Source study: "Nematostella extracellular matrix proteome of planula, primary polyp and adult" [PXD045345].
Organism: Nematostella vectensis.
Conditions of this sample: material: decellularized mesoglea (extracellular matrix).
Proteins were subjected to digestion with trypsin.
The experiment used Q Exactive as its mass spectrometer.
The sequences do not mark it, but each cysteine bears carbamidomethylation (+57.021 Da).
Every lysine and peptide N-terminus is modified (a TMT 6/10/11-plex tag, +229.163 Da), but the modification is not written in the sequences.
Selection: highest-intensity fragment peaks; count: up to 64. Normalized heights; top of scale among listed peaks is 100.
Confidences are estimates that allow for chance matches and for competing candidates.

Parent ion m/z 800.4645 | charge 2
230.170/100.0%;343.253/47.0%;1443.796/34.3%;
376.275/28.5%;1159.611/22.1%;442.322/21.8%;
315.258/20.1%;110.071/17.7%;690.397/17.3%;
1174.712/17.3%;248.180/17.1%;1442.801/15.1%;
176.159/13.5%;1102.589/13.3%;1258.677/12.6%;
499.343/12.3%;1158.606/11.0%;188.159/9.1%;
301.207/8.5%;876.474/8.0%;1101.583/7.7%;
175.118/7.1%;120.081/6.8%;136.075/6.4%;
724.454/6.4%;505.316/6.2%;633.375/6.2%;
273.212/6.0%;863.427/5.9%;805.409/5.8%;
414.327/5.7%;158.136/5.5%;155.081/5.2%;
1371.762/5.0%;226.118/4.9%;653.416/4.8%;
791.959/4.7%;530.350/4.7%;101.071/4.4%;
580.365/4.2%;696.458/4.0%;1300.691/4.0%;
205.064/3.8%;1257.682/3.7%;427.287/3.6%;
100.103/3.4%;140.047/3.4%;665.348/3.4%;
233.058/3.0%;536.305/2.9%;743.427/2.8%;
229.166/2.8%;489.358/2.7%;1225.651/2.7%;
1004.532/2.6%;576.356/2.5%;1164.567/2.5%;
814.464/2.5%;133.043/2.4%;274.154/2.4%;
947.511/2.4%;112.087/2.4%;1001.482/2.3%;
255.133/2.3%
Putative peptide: LVGPGAWGGAEK
Match probability: 99%
Elemental formula: C68[13C]8H120N16[15N]2O19; Calculated monoisotopic mass: 1598.9186 Da; Intensity explained: 51%; Backbone bonds with an ion: 11 of 11; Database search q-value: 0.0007; Organism: Nematostella vectensis; Neutral mass: 1598.914 Da
Peak identities:
376.28 y1
505.32 y2
576.36 y3
633.38 y4
690.40 y5
876.47 y6
947.51 y7
1004.53 y8
1101.58 y9
1158.61 y10
1257.68 y11
343.25 b1
442.32 b2
499.34 b3
653.42 b5
724.45 b6
315.26 a1
414.33 a2
696.46 a6
226.12 internal PGA
230.17 intact tag